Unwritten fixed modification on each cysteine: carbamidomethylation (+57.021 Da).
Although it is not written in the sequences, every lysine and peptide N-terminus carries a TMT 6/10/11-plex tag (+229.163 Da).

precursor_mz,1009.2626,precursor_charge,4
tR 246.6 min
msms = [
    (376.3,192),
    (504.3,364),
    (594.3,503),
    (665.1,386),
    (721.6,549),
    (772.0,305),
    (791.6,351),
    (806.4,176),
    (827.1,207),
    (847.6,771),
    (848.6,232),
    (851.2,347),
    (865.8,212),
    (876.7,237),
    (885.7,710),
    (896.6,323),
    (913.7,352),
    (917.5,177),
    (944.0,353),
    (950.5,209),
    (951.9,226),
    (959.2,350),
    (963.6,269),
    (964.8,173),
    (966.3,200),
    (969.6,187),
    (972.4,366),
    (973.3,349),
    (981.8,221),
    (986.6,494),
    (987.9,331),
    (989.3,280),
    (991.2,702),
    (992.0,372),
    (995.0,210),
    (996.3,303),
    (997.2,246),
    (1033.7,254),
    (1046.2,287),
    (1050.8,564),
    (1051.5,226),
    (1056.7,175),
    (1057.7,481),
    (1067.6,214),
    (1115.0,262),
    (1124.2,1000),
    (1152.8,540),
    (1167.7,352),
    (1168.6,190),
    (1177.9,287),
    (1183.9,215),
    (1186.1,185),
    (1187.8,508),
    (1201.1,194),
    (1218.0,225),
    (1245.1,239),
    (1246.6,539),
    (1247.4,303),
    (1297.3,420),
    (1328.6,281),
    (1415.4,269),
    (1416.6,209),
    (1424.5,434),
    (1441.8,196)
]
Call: DIFGAYSMDVITGTSFGVNVDSLNNPQDPFVQK - 99%
Modifications: only the fixed ones; Chemical formula: C175[13C]8H279N41[15N]2O57S; Theoretical neutral mass: 4033.0185 Da; Cleavages seen: 14 of 32; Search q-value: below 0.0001; Protein match: Cytochrome P450 3A18 (Cyp3a18, Q64581); Location: 174-206; Protein's organism: Rattus norvegicus; Stretches of unproven order: D1-Y6, S7-V10, G17-V18, N19-V20, D21-N25, P26-D28, P29-V31
Annotation: 376.3 = y_1, 504.3 = y_2, 847.6 = y_5, 1187.8 = y_8, 1050.8 = y_17 2+, 1124.2 = y_18 2+, 1167.7 = y_19 2+, 1218.0 = y_20 2+, 1246.6 = y_21 2+, 1297.3 = y_22 2+, 896.6 = b_6, 1328.6 = b_10, 1441.8 = b_11, 1046.2 = b_18 2+, 1152.8 = b_20 2+, 1424.5 = b_25 2+, 959.2 = b_16-H2O 2+, 1201.1 = b_21-H2O 2+, 1415.4 = b_25-H2O 2+, 848.6 = y_5 isotope

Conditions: Species of origin: Rattus norvegicus. Conditions of this sample: strain: Han Wistar (RjHan:WI); time: 12 weeks on diet; diet: CDAA and CSAA animals mixed in one TMT plex. enzyme=trypsin. Recorded with CID fragmentation (instrument: Orbitrap Fusion Lumos). The fragment scans are low resolution (about ±0.5 m/z).